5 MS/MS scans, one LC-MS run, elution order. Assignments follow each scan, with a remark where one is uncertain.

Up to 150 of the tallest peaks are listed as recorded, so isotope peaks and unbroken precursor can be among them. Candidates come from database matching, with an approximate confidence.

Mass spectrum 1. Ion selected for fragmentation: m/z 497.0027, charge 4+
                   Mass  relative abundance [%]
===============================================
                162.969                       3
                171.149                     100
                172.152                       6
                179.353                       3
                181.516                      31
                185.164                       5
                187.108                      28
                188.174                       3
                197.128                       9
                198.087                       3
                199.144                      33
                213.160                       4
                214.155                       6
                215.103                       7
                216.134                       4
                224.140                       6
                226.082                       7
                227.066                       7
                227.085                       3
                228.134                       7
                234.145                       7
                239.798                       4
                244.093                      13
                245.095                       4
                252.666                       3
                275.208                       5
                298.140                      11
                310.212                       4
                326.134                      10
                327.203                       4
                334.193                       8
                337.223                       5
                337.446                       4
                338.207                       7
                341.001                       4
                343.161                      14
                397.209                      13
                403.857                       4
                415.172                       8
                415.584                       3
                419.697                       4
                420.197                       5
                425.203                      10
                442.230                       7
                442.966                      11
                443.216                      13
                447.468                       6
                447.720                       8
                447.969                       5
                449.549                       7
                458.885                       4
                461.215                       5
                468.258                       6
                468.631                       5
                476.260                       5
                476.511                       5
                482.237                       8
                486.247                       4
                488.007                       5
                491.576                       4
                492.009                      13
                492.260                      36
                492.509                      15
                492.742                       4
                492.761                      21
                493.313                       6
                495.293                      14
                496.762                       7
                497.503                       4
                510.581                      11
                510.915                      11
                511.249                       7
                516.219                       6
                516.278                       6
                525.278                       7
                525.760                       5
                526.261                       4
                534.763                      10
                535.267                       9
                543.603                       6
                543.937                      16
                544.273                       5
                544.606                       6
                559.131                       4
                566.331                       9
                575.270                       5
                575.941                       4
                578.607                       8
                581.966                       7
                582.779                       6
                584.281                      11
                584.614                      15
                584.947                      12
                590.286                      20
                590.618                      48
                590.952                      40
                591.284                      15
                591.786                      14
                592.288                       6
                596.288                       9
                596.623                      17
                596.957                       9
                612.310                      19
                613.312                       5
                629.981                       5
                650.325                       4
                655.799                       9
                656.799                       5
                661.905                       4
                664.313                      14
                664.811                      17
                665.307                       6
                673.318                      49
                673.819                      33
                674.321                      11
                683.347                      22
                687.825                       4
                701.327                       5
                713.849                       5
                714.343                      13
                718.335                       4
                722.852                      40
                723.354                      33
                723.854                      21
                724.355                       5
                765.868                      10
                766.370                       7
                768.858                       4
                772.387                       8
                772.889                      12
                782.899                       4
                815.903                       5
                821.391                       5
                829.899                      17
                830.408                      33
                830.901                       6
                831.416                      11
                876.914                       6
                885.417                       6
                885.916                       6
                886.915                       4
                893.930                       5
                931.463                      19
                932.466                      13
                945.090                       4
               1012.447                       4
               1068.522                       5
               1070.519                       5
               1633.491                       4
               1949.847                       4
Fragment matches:
| m/z | ion |
|---|---|
| 234.145 | y2 |
| 468.258 | y4 |
| 525.278 | y5 |
| 612.310 | y6 |
| 683.347 | y7 |
| 830.408 | y8 |
| 931.463 | y9 |
| 1068.522 | y10 |
| 534.763 | y10 2+ |
| 673.318 | y12 2+ |
| 722.852 | y13 2+ |
| 482.237 | y13 3+ |
| 772.387 | y14 2+ |
| 829.899 | y15 2+ |
| 893.930 | y16 2+ |
| 596.288 | y16 3+ |
| 447.468 | y16 4+ |
| 199.144 | b2 |
| 327.203 | b3 |
| 442.230 | b4 |
| 216.134 | y2-H2O |
| 525.760 | y10-H2O 2+ |
| 582.779 | y11-H2O 2+ |
| 664.313 | y12-H2O 2+ |
| 664.811 | y12-NH3 2+ |
| 713.849 | y13-H2O 2+ |
| 714.343 | y13-NH3 2+ |
| 821.391 | y15-NH3 2+ |
| 885.417 | y16-NH3 2+ |
| 425.203 | b4-NH3 |
| 171.149 | a2 |
| 492.742 | precursor-NH3 4+ |
| 187.108 | int DV-CO |
| 215.103 | int DV |
| 228.134 | int VQ |
| 244.093 | int QD |
| 343.161 | int VQD |
| 415.172 | int YNH |
| 516.219 | int YNHT |
| 172.152 | a2 iso1 |
| 245.095 | int QD iso1 |
| 447.720 | y16 4+ iso1 |
| 447.969 | y16 4+ iso2 |
| 526.261 | y10-H2O 2+ iso1 |
| 535.267 | y10 2+ iso1 |
| 596.623 | y16 3+ iso1 |
| 596.957 | y16 3+ iso2 |
| 613.312 | y6 iso1 |
| 665.307 | y12-NH3 2+ iso1 |
| 673.819 | y12 2+ iso1 |
| 674.321 | y12 2+ iso2 |
| 723.354 | y13 2+ iso1 |
| 723.854 | y13 2+ iso2 |
| 724.355 | y13 2+ iso3 |
| 772.889 | y14 2+ iso1 |
| 831.416 | y8 iso1 |
| 885.916 | y16-NH3 2+ iso1 |
| 932.466 | y9 iso1 |
Putative peptide: VVQDVVYNHTFASGPHSK
Est. probability: 0.99
Alternative assignments: nothing close
Molecular formula: C89H133N25O27 | Precursor error: +0.7 ppm | Observed mass: 1983.982 Da

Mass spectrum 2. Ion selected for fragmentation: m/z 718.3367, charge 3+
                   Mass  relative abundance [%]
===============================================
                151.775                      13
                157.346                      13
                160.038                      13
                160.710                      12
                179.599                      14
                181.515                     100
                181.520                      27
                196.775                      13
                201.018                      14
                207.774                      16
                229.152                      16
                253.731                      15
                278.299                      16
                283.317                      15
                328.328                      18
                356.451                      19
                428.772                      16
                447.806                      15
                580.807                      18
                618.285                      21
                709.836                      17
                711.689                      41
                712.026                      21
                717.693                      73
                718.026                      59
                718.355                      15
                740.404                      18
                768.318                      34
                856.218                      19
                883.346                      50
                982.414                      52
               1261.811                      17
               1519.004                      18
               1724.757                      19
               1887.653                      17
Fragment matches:
| m/z | ion |
|---|---|
| 768.318 | y7 |
| 883.346 | y8 |
| 982.414 | y9 |
| 740.404 | b7 |
Putative peptide: RQGPSLTISC(cam)AVDGSQM(ox)SDK
Est. probability: 0.60
Alternative assignments: nothing close
Observed mass: 2151.988 Da

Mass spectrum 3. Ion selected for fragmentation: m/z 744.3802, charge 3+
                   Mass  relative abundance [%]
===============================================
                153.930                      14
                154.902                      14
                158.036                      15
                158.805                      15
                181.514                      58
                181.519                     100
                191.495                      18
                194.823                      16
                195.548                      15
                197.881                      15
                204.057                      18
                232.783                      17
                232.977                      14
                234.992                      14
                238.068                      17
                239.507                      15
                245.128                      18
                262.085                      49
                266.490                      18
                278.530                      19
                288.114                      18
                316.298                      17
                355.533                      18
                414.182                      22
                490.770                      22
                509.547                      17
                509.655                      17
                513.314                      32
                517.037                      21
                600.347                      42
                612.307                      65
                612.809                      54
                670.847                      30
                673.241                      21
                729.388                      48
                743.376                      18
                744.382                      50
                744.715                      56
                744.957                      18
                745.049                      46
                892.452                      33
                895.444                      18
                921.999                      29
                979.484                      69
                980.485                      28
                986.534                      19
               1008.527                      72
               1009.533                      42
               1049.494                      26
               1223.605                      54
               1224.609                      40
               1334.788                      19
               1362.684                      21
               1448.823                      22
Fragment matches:
| m/z | ion |
|---|---|
| 513.314 | y4 |
| 600.347 | y5 |
| 729.388 | y6 |
| 892.452 | y7 |
| 979.484 | y8 |
| 1223.605 | y10 |
| 612.307 | y10 2+ |
| 262.085 | b2 |
| 895.444 | b8 |
| 1008.527 | b9 |
| 744.382 | precursor 3+ |
| 612.809 | y10 2+ iso1 |
| 744.715 | precursor 3+ iso1 |
| 745.049 | precursor 3+ iso2 |
| 980.485 | y8 iso1 |
| 1009.533 | b9 iso1 |
| 1224.609 | y10 iso1 |
Putative peptide: TC(cam)QIVVHGLPFSYESPQLR
Est. probability: 0.90
Alternative assignments: nothing close
Molecular formula: C100H155N27O29S | Precursor error: -0.8 ppm | Observed mass: 2230.119 Da

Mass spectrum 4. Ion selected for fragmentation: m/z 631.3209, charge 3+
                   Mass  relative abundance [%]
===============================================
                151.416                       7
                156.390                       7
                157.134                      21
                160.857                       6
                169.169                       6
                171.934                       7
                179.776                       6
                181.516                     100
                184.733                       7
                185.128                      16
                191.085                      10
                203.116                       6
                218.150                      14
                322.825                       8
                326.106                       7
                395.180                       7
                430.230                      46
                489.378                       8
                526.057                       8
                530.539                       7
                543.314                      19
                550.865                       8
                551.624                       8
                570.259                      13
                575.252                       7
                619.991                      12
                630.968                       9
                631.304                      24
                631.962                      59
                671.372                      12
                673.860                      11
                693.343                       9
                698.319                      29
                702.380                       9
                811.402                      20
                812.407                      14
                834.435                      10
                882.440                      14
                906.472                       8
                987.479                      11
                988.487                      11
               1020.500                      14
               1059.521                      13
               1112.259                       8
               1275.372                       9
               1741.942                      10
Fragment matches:
| m/z | ion |
|---|---|
| 218.150 | y2 |
| 430.230 | y4 |
| 543.314 | y5 |
| 671.372 | y6 |
| 834.435 | y7 |
| 1020.500 | y9 |
| 185.128 | b2 |
| 987.479 | b10 |
| 157.134 | a2 |
| 988.487 | b10 iso1 |
Putative peptide: AIIGTMGDIDAYQLPDAK
Est. probability: 0.90
Alternative assignments: nothing close
Molecular formula: C83H134N20O28S | Precursor error: +0.6 ppm | Observed mass: 1890.941 Da

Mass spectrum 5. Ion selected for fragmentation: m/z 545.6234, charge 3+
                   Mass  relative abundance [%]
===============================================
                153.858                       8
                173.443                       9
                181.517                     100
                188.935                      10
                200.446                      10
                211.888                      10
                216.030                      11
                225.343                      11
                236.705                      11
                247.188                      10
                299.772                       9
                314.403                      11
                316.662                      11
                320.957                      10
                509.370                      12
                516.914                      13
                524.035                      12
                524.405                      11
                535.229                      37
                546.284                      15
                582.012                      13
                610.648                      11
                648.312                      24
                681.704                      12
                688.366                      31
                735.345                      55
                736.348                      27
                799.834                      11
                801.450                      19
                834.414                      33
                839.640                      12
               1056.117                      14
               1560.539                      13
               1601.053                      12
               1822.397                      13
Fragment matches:
| m/z | ion |
|---|---|
| 535.229 | y4 |
| 648.312 | y5 |
| 735.345 | y6 |
| 834.414 | y7 |
| 688.366 | b6 |
| 801.450 | b7 |
| 736.348 | y6 iso1 |
Putative peptide: QLAVEFLVSLC(cam)EAR
Est. probability: 0.90
Alternative assignments: nothing close
Molecular formula: C72H119N19O22S | Precursor error: -0.9 ppm | Observed mass: 1633.848 Da

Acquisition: Material from Chlamydomonas reinhardtii was analysed. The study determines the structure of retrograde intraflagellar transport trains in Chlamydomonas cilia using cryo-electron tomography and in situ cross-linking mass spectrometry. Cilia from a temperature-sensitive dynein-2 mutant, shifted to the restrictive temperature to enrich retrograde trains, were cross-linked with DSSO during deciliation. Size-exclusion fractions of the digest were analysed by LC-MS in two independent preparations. Recorded for this sample: strain: CC-4422 (dhc1b-3, mt+); genotype: dhc1b-3 temperature-sensitive dynein-2 heavy chain mutant; material: cilia; treatment: 34 °C for 10 hours, in situ DSSO cross-linking; medium: Tris-acetate-phosphate (TAP); extract: DSSO cross-linked peptides, size exclusion chromatography fraction; fraction: SEC C4. Peptides were produced with trypsin as the protease. MS instrument: Orbitrap Eclipse.